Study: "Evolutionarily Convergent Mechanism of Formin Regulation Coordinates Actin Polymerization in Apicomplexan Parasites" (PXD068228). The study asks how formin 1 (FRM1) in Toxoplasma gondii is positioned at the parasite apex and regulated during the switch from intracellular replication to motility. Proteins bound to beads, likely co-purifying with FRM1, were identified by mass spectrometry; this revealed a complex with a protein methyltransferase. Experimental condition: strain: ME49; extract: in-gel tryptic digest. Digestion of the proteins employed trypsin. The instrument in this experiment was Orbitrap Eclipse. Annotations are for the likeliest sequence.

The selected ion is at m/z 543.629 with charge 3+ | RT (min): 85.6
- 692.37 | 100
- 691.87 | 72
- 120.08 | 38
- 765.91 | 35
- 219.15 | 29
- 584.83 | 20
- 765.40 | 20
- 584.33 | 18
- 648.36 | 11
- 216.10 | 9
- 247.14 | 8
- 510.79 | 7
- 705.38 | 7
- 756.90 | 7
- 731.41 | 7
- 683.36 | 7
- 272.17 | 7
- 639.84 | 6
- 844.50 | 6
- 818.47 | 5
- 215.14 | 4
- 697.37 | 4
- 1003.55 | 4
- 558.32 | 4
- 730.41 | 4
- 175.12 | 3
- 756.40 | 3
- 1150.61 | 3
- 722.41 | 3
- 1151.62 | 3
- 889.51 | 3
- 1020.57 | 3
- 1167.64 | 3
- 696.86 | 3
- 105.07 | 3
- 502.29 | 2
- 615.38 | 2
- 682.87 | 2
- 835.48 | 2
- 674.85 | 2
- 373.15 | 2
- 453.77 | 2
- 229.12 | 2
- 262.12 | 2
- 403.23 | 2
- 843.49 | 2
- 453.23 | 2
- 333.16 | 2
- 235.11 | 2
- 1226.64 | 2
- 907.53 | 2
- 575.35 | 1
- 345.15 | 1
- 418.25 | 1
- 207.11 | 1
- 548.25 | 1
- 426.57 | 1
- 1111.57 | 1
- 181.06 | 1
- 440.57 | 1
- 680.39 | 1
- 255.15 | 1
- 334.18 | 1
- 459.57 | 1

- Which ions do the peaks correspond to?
  175.12 = y(1) +R; 272.17 = y(2) +P; 575.35 = y(4) +FR; 722.41 = y(5) +F; 835.48 = y(6) +L; 418.25 = y(6)++; 453.77 = y(7)++ +A; 1020.57 = y(8) +N; 510.79 = y(8)++; 1167.64 = y(9) +F; 584.33 = y(9)++; 648.36 = y(10)++ +Q; 691.87 = y(11)++ +S; 765.40 = y(12)++ +F; 247.14 = b(2) +VF; 334.18 = b(3) +S; 255.15 = y(2)-NH3; 558.32 = y(4)-NH3; 705.38 = y(5)-NH3; 818.47 = y(6)-NH3; 889.51 = y(7)-NH3; 1003.55 = y(8)-NH3; 1150.61 = y(9)-NH3; 639.84 = y(10)-NH3++; 682.87 = y(11)-H2O++; 683.36 = y(11)-NH3++; 756.40 = y(12)-H2O++; 756.90 = y(12)-NH3++; 219.15 = a(2); 207.11 = int FS-CO; 216.10 = int SQ; 235.11 = int FS; 262.12 = int FN; 333.16 = int FNA; 120.08 = imm(F); 584.83 = y(9)++ isotope; 692.37 = y(11)++ isotope; 765.91 = y(12)++ isotope

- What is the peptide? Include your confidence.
  VFSQFNALFFRPR
Assignment confidence: 0.99

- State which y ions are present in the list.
  y1, y2, y4, y5, y6, y7, y8, y9, y10, y11 and y12.